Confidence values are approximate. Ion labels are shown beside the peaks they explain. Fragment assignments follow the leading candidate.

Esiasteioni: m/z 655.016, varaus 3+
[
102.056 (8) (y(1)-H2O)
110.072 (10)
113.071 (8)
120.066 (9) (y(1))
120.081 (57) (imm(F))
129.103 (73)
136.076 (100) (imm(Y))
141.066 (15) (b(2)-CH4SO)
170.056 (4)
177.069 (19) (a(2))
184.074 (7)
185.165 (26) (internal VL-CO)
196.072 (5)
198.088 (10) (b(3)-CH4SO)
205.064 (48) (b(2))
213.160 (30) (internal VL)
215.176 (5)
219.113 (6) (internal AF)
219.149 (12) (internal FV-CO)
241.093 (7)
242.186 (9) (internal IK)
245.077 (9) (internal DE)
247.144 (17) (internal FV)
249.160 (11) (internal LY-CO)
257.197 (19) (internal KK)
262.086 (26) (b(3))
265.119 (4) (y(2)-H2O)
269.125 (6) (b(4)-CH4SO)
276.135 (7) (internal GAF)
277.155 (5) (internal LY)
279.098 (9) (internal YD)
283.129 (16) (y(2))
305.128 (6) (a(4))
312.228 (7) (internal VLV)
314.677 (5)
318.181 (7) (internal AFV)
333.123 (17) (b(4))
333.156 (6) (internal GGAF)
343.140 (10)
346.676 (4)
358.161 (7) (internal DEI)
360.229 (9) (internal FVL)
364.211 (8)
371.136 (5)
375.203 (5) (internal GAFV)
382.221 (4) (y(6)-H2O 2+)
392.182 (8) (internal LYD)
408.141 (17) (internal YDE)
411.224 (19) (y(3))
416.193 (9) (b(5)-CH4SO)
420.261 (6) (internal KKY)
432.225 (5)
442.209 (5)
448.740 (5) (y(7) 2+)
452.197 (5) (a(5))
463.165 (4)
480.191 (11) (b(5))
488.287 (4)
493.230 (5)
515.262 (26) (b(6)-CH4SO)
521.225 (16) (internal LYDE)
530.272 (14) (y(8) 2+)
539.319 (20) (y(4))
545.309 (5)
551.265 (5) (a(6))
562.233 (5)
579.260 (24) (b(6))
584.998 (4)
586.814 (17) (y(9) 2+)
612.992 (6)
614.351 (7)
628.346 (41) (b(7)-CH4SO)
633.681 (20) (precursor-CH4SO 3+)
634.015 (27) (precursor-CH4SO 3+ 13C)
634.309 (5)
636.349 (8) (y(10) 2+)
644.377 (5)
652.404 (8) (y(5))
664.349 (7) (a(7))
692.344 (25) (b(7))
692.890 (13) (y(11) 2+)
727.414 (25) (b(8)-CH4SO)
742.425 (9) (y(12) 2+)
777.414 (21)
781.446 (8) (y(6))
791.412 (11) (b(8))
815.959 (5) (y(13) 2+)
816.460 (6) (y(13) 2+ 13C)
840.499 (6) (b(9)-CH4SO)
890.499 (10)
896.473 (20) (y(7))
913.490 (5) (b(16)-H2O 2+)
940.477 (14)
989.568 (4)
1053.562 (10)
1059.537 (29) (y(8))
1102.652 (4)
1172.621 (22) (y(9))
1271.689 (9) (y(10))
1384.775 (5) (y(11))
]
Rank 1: M(ox)GGAFVLVLYDEIKKYT [99%]
Modified residues: oxidation on M1 | Share of listed intensity explained: 79% | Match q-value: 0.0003 | Measured neutral mass: 1962.026 Da | Residues the ladder does not order: M1-G2

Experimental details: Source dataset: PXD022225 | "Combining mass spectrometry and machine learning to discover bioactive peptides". The sample was taken from Mus musculus. Conditions of this sample: material: brain; strain: C57BL/KS; genotype: Lepr db/+; health: lean control; time: age 15 weeks. There was no protease digestion in this experiment. Ion dissociation was performed by HCD.